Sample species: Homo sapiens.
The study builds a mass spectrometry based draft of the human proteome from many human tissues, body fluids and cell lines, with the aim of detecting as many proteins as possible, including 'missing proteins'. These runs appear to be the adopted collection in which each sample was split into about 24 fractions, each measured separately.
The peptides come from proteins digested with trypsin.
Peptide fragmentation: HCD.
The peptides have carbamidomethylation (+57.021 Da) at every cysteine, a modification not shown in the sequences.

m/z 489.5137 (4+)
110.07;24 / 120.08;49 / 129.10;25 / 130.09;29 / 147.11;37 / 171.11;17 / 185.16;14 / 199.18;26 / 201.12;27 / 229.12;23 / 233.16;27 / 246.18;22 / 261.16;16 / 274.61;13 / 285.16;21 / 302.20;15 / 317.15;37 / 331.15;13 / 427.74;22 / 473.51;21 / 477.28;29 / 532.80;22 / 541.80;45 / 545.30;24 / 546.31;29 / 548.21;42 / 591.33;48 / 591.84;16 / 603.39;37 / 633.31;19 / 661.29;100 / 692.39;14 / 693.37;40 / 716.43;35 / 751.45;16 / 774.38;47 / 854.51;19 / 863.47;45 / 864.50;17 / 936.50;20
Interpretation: M[Oxidation]ERDILVEVNHPFIVK
ID confidence: confident
Not ruled out: none
Mods: oxidation on M1 | Precursor error: -4.6 ppm | Matched intensity: 64%
Peaks accounted for:
110.07	imm H
120.08	imm F
129.10	y1-H2O
130.09	y1-NH3
147.11	y1
201.12	internal DI-CO
229.12	internal DI
233.16	internal FI-CO
246.18	y2
261.16	internal FI
274.61	b4^2
302.20	y5^2
331.15	b5^2
427.74	y7^2
473.51	precursor-CH4SO^4
477.28	y8^2
532.80	y9-H2O^2
541.80	y9^2
548.21	b4
591.33	y10^2
603.39	y5
661.29	b5
774.38	b6